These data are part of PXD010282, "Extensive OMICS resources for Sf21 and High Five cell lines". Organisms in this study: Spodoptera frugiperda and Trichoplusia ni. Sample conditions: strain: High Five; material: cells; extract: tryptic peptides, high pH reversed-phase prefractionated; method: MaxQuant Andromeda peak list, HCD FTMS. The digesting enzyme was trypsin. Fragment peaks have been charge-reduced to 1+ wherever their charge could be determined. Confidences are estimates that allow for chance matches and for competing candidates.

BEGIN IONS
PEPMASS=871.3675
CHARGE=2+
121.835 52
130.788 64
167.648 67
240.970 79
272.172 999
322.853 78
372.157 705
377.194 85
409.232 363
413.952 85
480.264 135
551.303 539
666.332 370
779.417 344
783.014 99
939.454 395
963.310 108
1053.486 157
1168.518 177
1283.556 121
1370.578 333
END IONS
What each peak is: 272.172 [y2+] | 409.232 [y3+] | 480.264 [y4+] | 551.303 [y5+] | 666.332 [y6+] | 779.417 [y7+] | 939.454 [y8+] | 1053.486 [y9+] | 1168.518 [y10+] | 1283.556 [y11+] | 1370.578 [y12+] | 372.157 [b3+] | 963.310 [b8+] | 377.194 [AAHP internal]
ID: [Gln->pyro-Glu]-QIM[Oxidation]SDDNC[Carbamidomethyl]LDAAHPR
Estimated confidence: near certain, 99%
Explained intensity: 90% | Bonds covered: 11 of 14 | Observed mass: 1740.720 Da